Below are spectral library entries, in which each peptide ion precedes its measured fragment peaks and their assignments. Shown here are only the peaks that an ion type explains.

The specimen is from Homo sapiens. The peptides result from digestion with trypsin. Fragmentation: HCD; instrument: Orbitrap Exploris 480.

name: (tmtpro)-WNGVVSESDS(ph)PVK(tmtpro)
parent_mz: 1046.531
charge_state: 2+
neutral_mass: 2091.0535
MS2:
451.320[999] = y(1)
647.441[901] = y(3)
761.426[620] = b(4)
305.214[533] = cleaved tag
860.495[414] = b(5)
491.294[391] = b(1)
662.357[340] = b(3)
733.432[302] = a(4)
605.337[277] = b(2)
716.464[265] = y(4)-H3PO4
1135.599[216] = a(8)
463.299[202] = a(1)
1279.631[199] = b(9) isotope
1134.595[198] = y(8)-H3PO4
1347.649[162] = b(10)-H3PO4
1077.572[157] = b(7) isotope
1076.571[156] = b(7)
1234.667[155] = y(9)-H3PO4 isotope
918.523[148] = y(6)-H3PO4
1278.627[144] = b(9)
947.527[127] = b(6)
832.496[119] = a(5)
831.489[118] = y(5)-H3PO4
1233.672[111] = y(9)-H3PO4
1048.572[89] = a(7)
997.546[86] = precursor-H3PO4++
550.388[78] = y(2)
1164.605[76] = b(8) isotope
1163.599[64] = b(8)
1331.643[63] = y(9)
1260.626[62] = b(9)-H2O
Chance of being right: 99%

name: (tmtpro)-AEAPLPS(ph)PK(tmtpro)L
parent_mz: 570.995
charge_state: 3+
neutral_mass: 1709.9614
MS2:
576.332[999] = b(3)
758.473[634] = a(5)
505.295[298] = b(2)
564.405[182] = y(2)
786.469[181] = b(5)
661.463[163] = y(3)
305.215[149] = cleaved tag
673.385[142] = b(4)
548.336[115] = a(3)
376.252[91] = b(1)
477.300[73] = a(2)
348.258[45] = a(1)
331.233[41] = y(3)++
730.479[37] = y(4)-H3PO4
Chance of being right: 99%